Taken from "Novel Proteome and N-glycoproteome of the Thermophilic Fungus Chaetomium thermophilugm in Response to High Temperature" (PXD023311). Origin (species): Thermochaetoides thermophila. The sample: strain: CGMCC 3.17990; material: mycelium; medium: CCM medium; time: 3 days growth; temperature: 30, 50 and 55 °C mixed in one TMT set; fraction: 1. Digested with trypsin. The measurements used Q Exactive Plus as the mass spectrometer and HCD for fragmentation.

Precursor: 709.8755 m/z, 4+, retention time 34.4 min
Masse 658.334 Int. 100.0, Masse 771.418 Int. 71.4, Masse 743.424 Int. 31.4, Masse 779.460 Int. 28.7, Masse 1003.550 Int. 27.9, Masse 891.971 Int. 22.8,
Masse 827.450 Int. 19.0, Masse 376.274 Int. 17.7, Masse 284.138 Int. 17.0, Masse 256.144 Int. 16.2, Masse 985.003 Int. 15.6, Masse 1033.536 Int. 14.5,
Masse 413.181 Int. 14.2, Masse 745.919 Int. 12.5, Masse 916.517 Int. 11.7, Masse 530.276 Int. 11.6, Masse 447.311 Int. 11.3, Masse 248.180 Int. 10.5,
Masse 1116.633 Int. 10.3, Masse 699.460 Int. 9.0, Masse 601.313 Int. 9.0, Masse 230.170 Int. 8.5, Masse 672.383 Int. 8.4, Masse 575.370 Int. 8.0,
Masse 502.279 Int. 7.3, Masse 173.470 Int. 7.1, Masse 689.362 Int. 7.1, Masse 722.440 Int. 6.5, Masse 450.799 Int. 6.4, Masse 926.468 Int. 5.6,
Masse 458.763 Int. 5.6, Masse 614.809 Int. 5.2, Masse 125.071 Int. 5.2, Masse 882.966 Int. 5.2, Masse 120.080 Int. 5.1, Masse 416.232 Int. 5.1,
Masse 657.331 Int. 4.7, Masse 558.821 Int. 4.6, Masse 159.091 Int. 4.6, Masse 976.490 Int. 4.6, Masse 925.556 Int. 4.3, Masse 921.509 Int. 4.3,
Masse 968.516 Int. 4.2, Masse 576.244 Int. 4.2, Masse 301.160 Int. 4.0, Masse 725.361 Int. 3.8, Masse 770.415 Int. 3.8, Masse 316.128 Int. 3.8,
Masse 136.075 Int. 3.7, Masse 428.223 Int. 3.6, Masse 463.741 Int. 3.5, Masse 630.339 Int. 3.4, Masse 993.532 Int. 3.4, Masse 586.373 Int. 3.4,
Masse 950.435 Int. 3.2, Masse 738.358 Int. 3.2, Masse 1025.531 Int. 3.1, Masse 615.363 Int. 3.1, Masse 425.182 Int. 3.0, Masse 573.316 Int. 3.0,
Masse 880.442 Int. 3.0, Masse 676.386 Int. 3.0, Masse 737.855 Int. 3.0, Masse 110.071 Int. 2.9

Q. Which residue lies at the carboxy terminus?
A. Lysine, written K.

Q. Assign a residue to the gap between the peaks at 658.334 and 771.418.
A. The spacing comes out at 113.084. That corresponds to leucine or isoleucine (L/I), residue mass 113.084.

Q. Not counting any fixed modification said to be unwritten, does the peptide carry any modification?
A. Yes, specifically a TMT 6/10/11-plex tag on the N-terminus and a TMT 6/10/11-plex tag on K21.

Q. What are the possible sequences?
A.
* [TMT6plex]-ADNAGIPWEYFNLISHGFQAK[TMT6plex]	99%

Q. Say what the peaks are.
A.
  110.071 imm(H)
  120.080 imm(F)
  136.075 imm(Y)
  159.091 imm(W)
  230.170 tag ion
  256.144 int PW-28
  284.138 int PW
  316.128 int WE
  376.274 y1
  413.181 int PWE
  416.232 b2
  425.182 int YFN
  447.311 y2
  458.763 y6^2
  502.279 y7^2
  530.276 b3
  558.821 y8^2
  573.316 a4
  575.370 y3
  576.244 int PWEY
  601.313 b4
  615.363 y9^2
  630.339 a5
  658.334 b5
  672.383 y10^2
  689.362 y15^3
  722.440 y4
  743.424 a6
  745.919 y11^2
  771.418 b6
  779.460 y5
  827.450 y12^2
  882.966 y13-18^2
  891.971 y13^2
  916.517 y6
  976.490 y14-17^2
  985.003 y14^2
  1003.550 y7
  1033.536 y15^2
  1116.633 y8